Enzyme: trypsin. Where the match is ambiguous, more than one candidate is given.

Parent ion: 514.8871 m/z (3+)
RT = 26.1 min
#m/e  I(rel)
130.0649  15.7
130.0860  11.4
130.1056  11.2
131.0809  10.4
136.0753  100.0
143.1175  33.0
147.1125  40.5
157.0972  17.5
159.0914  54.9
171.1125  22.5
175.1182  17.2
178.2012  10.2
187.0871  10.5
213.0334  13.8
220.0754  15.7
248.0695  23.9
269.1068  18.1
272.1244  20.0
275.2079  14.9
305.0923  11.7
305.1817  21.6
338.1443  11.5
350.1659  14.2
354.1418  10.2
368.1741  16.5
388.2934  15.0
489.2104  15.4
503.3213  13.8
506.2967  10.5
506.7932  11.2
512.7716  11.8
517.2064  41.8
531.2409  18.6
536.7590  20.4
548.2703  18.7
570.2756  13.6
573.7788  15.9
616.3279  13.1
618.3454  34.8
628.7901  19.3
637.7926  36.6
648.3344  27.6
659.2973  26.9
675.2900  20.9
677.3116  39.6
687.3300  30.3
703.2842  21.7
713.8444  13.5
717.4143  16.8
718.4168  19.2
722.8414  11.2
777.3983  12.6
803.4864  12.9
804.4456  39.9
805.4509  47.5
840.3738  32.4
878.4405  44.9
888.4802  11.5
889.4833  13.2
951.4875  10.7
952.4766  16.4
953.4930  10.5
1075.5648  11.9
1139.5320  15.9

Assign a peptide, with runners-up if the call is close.
HTDYWYEQDSAK
Confidence: confident

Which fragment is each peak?
147.1125 -> y1, 305.1817 -> y3, 548.2703 -> y5, 677.3116 -> y6, 840.3738 -> y7, 354.1418 -> b3, 517.2064 -> b4, 703.2842 -> b5, 130.0860 -> y1-NH3, 531.2409 -> y5-NH3, 659.2973 -> y6-H2O, 489.2104 -> a4, 675.2900 -> a5, 136.0753 -> Y immonium, 159.0914 -> W immonium

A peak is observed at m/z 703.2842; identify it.
m/z 703.2842 is identified as b5, representing the first 5 residues (HTDYW), charge 1+.

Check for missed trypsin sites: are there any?
No, none.

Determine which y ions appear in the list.
y1, y3, y5, y6 and y7.

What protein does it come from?
DNA-directed RNA polymerase II subunit RPB3 (RPB3, P16370), residues 188 to 199.